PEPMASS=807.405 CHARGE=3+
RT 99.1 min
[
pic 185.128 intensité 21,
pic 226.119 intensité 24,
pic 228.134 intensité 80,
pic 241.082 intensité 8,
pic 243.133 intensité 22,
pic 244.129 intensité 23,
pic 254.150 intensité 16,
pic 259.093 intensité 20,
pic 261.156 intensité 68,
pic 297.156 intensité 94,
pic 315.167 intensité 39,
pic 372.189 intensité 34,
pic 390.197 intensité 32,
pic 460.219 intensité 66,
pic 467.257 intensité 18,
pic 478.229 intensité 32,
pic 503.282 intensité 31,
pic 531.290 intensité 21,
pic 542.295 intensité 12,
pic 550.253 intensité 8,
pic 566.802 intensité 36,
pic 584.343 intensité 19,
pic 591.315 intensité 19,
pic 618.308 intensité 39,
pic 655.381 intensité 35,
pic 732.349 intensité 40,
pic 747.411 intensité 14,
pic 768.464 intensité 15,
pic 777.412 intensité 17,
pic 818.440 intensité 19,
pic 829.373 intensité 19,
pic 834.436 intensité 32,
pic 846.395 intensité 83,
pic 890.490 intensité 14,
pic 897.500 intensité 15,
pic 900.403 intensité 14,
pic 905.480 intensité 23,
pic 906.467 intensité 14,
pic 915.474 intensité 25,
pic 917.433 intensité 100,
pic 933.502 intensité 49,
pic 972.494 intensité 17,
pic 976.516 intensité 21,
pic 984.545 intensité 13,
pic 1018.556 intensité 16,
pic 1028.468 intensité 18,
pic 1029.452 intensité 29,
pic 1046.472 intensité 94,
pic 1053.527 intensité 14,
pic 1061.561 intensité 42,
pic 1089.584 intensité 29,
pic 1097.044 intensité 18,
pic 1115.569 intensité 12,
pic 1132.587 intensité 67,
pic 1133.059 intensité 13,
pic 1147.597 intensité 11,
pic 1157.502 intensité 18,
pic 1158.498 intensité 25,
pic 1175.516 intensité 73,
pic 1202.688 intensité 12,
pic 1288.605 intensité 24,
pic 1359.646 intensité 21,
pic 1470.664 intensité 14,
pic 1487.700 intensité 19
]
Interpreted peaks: {"y2+": 261.156, "y3+": 390.197, "y4+": 503.282, "y5+": 618.308, "y6+": 732.349, "y7+": 846.395, "y8+": 917.433, "y9+": 1046.472, "y10+": 1175.516, "y11+": 1288.605, "y12+": 1359.646, "y13+": 1487.700, "y18++": 1053.527, "y19++": 1097.044, "b2+": 228.134, "b3+": 315.167, "b4+": 478.229, "b5+": 591.315, "b7+": 834.436, "b8+": 933.502, "b8++": 467.257, "b9+": 1061.561, "b9++": 531.290, "b10+": 1132.587, "b10++": 566.802, "y2-NH3+": 244.129, "y3-H2O+": 372.189, "y7-NH3+": 829.373, "y8-NH3+": 900.403, "y9-H2O+": 1028.468, "y9-NH3+": 1029.452, "y10-H2O+": 1157.502, "y10-NH3+": 1158.498, "y13-NH3+": 1470.664, "b3-H2O+": 297.156, "b4-H2O+": 460.219, "b10-NH3+": 1115.569, "int. AL": 185.128, "int. EE-H2O": 241.082, "int. LE": 243.133, "int. EE": 259.093}
Top candidate: [Carbamyl]-LASYLDKVQALEEANNDLENK
How sure: firm, 99%
Calculated mass: 2419.1867 Da
Bonds covered: 17 of 20
Precursor neutral mass: 2419.193 Da
Stretches of unproven order: L1-A2, D6-K7, N20-K21

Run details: The sample was prepared from Homo sapiens. Proteins were cut into peptides with trypsin. Fragmentation = HCD.